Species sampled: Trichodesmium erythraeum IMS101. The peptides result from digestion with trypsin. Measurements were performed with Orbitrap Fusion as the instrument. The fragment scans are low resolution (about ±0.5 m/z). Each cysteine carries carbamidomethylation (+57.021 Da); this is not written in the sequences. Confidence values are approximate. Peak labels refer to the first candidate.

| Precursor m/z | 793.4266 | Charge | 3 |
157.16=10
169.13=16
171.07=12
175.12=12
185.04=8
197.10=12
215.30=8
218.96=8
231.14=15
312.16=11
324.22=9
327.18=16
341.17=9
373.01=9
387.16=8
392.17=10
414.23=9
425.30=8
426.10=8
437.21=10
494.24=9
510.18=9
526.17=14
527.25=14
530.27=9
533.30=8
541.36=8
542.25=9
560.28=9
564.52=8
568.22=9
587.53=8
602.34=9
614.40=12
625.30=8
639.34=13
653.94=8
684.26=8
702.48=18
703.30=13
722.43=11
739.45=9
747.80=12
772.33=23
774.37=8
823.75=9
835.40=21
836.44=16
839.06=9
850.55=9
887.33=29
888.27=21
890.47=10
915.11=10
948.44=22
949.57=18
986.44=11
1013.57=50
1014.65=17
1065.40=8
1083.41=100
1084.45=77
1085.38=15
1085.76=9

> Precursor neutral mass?
2377.258 Da, from (m/z − 1.00728) × 3.

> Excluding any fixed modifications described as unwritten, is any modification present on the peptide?
No, none to report.

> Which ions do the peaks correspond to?
a2	169.13
y1	175.12
b2	197.10
y3-NH3	392.17
y9-H2O++	533.30
y9++	542.25
b12-H2O++	639.34
b7	722.43
y6	772.33
b8	835.40
y7	887.33
y7 isotope	888.27
b9	948.44
y8	986.44
y9-H2O	1065.40
y9	1083.41
y9 isotope	1084.45

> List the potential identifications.
VPLPVESLIFTVPVDSFEAYR
Assignment confidence: secure
Close rivals: -

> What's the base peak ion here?
The peak at m/z 1083.41 belongs to y9, i.e. the last 9 residues (PVDSFEAYR), charge 1+.